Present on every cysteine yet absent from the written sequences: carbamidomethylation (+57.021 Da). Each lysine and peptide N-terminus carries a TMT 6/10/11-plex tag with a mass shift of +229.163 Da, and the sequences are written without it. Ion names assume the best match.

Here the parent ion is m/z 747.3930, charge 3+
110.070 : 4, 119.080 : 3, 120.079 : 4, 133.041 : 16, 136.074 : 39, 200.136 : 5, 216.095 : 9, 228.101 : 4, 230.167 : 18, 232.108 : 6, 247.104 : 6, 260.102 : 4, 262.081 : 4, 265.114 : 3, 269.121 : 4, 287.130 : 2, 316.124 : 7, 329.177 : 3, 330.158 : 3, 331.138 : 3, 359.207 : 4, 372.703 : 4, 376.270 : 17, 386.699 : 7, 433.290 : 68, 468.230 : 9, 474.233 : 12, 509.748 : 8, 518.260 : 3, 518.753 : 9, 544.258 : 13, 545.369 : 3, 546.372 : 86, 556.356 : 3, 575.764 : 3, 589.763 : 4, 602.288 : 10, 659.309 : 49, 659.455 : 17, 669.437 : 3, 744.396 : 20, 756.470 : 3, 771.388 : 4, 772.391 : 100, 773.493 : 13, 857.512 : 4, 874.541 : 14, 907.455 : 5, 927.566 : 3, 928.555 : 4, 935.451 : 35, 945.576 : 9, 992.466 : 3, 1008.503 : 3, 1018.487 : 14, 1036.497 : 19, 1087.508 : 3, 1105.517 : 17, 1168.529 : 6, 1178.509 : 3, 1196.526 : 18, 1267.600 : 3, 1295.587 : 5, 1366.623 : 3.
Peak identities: 376.270: y1; 433.290: y2; 546.372: y3; 659.455: y4; 773.493: y5; 874.541: y6; 945.576: y7; 359.207: b1; 474.233: b2; 602.288: b3; 659.309: b4; 772.391: b5; 935.451: b6; 1036.497: b7; 1196.526: b8; 1295.587: b9; 1366.623: b10; 756.470: y5-NH3; 857.512: y6-NH3; 927.566: y7-H2O; 928.555: y7-NH3; 1018.487: b7-H2O; 1178.509: b8-H2O; 744.396: a5; 907.455: a6; 1008.503: a7; 1168.529: a8; 1267.600: a9; 216.095: int. TN; 232.108: int. CV-CO; 247.104: int. YT-H2O; 260.102: int. CV; 262.081: int. TC; 265.114: int. YT; 269.121: int. ATN-H2O; 287.130: int. ATN; 329.177: int. TNI; 331.138: int. CVA; 133.041: imm(C(cam)); 136.074: imm(Y); 230.167: whole tag
Best candidate: EDQGIYTCVATNILGK
Assignment confidence: confident
Modifications: only the fixed ones
Molecular formula: C92[13C]8H164N22[15N]2O31S
Monoisotopic mass: 2239.1924 Da
Explained intensity: 84%
Bonds covered: 15 of 15
From protein: Neurofascin (Nfasc, Q810U3)
Protein positions: 494-509
Taxon: Mus musculus
Precursor neutral mass: 2239.157 Da

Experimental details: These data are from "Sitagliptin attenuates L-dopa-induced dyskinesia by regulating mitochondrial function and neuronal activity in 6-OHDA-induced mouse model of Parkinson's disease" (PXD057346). This one is from Mus musculus. Proteolysis: trypsin. Mass spectrometer: Orbitrap Exploris 240. Fragmentation method: HCD.